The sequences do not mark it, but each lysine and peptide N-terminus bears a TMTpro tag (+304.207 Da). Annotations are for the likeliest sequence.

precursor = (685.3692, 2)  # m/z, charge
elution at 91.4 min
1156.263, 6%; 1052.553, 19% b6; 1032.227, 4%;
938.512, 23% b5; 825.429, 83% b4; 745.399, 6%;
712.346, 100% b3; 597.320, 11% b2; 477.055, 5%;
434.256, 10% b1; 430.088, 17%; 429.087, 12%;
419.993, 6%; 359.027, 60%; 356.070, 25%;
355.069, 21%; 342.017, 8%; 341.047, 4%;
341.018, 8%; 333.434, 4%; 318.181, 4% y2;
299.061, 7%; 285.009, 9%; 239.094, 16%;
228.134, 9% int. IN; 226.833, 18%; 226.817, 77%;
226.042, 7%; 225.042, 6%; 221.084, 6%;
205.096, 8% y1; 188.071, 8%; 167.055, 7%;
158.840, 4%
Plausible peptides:
  EYDIINIW (confidence 99%)
Mass error: -0.8 ppm | Matched intensity: 43% | Cleavages seen: 7 of 7 | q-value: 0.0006 | Protein's organism: Bdellovibrio bacteriovorus | Stretches of unproven order: none

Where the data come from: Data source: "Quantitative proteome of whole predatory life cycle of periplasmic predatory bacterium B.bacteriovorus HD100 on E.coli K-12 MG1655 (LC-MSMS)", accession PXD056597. The material is from Bdellovibrio bacteriovorus HD100. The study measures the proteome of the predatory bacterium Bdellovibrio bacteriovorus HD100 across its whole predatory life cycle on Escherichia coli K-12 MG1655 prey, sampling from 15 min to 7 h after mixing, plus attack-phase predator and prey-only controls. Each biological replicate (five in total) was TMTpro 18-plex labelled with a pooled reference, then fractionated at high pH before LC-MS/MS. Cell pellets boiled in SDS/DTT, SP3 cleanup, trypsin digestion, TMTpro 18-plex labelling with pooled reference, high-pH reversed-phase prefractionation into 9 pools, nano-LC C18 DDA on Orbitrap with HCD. Sample details: strain: HD100 and K-12 MG1655; material: cell pellet; genotype: wild type; medium: Ca/HEPES buffer. Proteolysis: trypsin. For these measurements the instrument was Orbitrap Fusion Lumos.